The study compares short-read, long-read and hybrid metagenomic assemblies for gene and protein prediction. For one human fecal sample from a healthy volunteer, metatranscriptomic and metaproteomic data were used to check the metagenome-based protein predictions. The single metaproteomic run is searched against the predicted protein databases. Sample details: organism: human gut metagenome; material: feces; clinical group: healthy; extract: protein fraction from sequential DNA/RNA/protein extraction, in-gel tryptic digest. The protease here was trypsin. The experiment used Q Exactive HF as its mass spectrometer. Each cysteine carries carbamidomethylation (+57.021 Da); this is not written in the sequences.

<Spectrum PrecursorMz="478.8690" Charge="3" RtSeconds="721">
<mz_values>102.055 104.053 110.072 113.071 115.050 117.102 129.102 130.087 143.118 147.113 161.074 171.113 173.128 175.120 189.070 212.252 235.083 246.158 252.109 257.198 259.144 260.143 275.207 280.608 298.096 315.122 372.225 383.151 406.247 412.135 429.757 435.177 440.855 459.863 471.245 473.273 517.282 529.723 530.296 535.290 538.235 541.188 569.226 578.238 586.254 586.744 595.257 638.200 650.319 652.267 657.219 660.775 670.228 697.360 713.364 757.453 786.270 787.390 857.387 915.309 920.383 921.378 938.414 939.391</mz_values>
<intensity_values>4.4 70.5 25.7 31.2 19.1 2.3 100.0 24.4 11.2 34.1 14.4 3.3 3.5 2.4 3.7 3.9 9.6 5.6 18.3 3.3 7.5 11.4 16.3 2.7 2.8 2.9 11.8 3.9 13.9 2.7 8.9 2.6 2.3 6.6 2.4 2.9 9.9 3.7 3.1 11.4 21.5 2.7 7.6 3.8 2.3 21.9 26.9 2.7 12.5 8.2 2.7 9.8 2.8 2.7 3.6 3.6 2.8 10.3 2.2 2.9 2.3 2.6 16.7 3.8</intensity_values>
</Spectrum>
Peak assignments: [(147.113, "y1+"), (275.207, "y2+"), (406.247, "y3+"), (535.290, "y4+"), (650.319, "y5+"), (938.414, "y7+"), (538.235, "y8++"), (595.257, "y9++"), (660.775, "y10++"), (440.855, "y10+++"), (459.863, "y11+++"), (115.050, "b2+"), (657.219, "b6+"), (129.102, "y1-H2O+"), (130.087, "y1-NH3+"), (257.198, "y2-H2O+"), (517.282, "y4-H2O+"), (259.144, "y4-H2O++"), (921.378, "y7-NH3+"), (529.723, "y8-NH3++"), (586.254, "y9-H2O++"), (586.744, "y9-NH3++"), (652.267, "y10-NH3++"), (161.074, "int(GM-CO)"), (189.070, "int(GM)"), (252.109, "int(NH)"), (260.143, "int(MK)"), (298.096, "int(HC)"), (383.151, "int(MNH)"), (102.055, "E immonium"), (104.053, "M immonium"), (110.072, "H immonium")]
Candidate: GGMNHCQDEMKK (0.99)
Modified residues: only the fixed ones
Molecular formula: C55H91N19O20S3
Mass error: +0.1 ppm
Matched intensity: 76%
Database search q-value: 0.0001